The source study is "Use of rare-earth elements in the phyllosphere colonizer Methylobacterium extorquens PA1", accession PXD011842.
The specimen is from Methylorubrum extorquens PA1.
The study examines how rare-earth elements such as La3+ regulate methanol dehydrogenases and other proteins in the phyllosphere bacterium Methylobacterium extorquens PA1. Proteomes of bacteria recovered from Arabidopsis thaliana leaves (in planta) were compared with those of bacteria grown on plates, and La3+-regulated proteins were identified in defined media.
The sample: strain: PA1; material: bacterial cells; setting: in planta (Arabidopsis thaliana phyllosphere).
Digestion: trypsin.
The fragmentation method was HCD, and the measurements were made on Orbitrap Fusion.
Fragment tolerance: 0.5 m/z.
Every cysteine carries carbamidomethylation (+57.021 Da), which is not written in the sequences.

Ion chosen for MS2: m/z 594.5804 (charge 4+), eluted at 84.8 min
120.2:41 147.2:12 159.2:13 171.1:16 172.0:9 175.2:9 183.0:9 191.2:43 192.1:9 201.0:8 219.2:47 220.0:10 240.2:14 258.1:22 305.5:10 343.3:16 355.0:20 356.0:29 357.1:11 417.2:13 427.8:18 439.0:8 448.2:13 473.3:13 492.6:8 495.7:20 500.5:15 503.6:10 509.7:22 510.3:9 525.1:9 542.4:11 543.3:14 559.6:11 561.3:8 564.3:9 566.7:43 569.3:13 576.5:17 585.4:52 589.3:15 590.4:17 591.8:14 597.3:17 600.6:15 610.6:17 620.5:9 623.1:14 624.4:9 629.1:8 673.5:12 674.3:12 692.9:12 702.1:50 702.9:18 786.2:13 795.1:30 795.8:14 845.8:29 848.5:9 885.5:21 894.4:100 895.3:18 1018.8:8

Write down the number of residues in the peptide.
Residues: 23.

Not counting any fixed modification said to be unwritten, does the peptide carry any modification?
No.

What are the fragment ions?
175.2 = y1 +R | 473.3 = y5 | 848.5 = y8 +THH | 1018.8 = y10 +GL | 673.5 = y13²⁺ +TLI | 702.1 = y14²⁺ +G | 795.1 = y15²⁺ +W | 845.8 = y16²⁺ +T | 564.3 = y16³⁺ | 894.4 = y17²⁺ +P | 219.2 = b2 +AF | 589.3 = b6 | 629.1 = b18-H2O³⁺ | 191.2 = a2 | 566.7 = y11²⁺ or b11²⁺ | 623.1 = y12²⁺ or b12²⁺ | 120.2 = Imm-F | 159.2 = Imm-W

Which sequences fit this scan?
AFISGLPTWGTLIGLTHHGAAVR 0.99

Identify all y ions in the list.
y1, y5, y8, y10, y13, y14, y15, y16 and y17.

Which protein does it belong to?
Histidinol-phosphatase (TK0001_0749, A0A2N9AJ42), residues 95 to 117; the same sequence is also encoded elsewhere (other genes: 2).

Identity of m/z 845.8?
The peak at m/z 845.8 belongs to y16²⁺, i.e. the last 16 residues (TWGTLIGLTHHGAAVR), charge 2+.

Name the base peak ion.
You are looking at y17²⁺ at m/z 894.4, which corresponds to the last 17 residues (PTWGTLIGLTHHGAAVR), charge 2+.